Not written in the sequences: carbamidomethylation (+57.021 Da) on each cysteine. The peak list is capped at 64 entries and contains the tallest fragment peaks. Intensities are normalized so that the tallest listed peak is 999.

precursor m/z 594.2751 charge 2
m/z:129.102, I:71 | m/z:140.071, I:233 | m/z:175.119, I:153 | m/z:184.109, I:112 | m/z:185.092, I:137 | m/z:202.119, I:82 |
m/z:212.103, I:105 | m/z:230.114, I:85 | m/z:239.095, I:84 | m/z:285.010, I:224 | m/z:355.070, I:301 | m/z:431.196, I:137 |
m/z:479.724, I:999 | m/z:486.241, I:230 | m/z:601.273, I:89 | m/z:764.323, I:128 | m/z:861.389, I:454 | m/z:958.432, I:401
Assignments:
y1+ +R: 175.12
y4+ +SSH: 486.24
y5+ +D: 601.27
y6+ +Y: 764.32
y7+ +P: 861.39
y7++: 431.20
y8+ +P: 958.43
y8++: 479.72
b2+ +QT: 230.11
b2-H2O+: 212.10
a2+: 202.12
What it could be: {"QTPPYDSSHR": "very strong, 99%"}
Modified residues: none; Theoretical neutral mass: 1186.5367 Da; Error: -0.9 ppm; Intensity explained: 71%; Protein: Extracellular serine/threonine protein kinase FAM20C (FAM20C, Q8IXL6); Location: 431-440

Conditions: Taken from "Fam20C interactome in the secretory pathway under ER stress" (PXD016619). Sampled organism(s): Homo sapiens. Recorded for this sample: strain: HepG2; material: cells; genotype: FLAG-tagged Fam20C overexpression; extract: anti-FLAG immunoprecipitation, in-gel digest. Protease for the digest: trypsin. The peptide ions were fragmented by HCD; the mass spectrometer was Q Exactive.